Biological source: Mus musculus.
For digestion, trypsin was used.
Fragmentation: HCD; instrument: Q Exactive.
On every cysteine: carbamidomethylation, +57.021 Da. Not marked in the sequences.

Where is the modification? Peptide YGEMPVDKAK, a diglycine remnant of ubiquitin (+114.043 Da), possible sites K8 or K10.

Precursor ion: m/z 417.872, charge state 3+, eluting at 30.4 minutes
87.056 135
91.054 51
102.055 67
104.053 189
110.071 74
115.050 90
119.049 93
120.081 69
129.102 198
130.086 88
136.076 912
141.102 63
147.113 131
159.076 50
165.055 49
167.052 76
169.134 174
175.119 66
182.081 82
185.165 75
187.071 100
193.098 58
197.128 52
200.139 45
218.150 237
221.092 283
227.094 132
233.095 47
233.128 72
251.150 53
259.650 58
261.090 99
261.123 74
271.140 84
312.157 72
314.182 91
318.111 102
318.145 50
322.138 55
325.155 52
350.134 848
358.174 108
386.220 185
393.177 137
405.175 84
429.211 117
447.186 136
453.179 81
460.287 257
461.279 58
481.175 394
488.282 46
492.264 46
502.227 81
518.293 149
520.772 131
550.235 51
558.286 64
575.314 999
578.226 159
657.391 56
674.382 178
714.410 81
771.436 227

The fragment evidence, y1 at 147.113 and y2 at 218.150, agrees with K8 but not with K10. Site: K8. Peptide: YGEMPVDK[GG]AK.

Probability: 99%
Identified fragments:
102.055,Imm-E
104.053,Imm-M
129.102,y1-H2O
130.086,y1-NH3
136.076,Imm-Y
147.113,y1
159.076,int GE-CO
169.134,int PV-CO
187.071,int GE
193.098,a2
197.128,int PV
200.139,y2-H2O
218.150,y2
221.092,b2
233.095,int EM-CO
261.090,int EM
312.157,int PVD
314.182,int K[GG]A
318.111,int GEM
322.138,a3
350.134,b3
358.174,int DK[GG]
386.220,y6^2
429.211,int DK[GG]A
453.179,a4
460.287,y3
481.175,b4
550.235,a5
558.286,y4-NH3
575.314,y4
578.226,b5
674.382,y5
771.436,y6